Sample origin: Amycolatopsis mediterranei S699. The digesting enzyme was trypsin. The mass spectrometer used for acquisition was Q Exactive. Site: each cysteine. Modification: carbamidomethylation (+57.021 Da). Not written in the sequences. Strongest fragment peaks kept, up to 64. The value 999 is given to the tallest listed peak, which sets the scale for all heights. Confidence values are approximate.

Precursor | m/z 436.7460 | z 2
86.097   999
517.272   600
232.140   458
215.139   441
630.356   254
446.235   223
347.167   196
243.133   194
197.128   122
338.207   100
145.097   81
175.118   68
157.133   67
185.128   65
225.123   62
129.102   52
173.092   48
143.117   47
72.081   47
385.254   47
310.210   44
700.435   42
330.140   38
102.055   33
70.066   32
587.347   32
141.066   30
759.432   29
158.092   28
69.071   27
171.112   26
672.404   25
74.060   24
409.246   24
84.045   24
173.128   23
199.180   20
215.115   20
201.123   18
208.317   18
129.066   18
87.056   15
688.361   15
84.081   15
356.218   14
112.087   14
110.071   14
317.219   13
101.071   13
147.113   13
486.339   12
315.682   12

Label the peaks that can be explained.
y1+ (175.118), y2+ (232.140), y3+ (347.167), y4+ (446.235), y5+ (517.272), y6+ (630.356), y6++ (315.682), b2+ (243.133), b3+ (356.218), y1-NH3+ (158.092), y2-NH3+ (215.115), y3-NH3+ (330.140), b2-H2O+ (225.123), b3-H2O+ (338.207), b4-H2O+ (409.246), a1+ (102.055), a2+ (215.139), internal-AV-CO (143.117), internal-IA-CO (157.133), internal-AV (171.112), internal-IA (185.128), imm. V (72.081), imm. E-H2O (84.045), imm. L/I (86.097), imm. R-NH3 (112.087)

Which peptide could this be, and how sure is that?
- ELIAVDGR - very strong

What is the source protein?
Branched-chain-amino-acid aminotransferase (RAM_11100, A0A9R0U7N7), residues 93 to 100.

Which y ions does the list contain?
y1, y2, y3, y4, y5 and y6.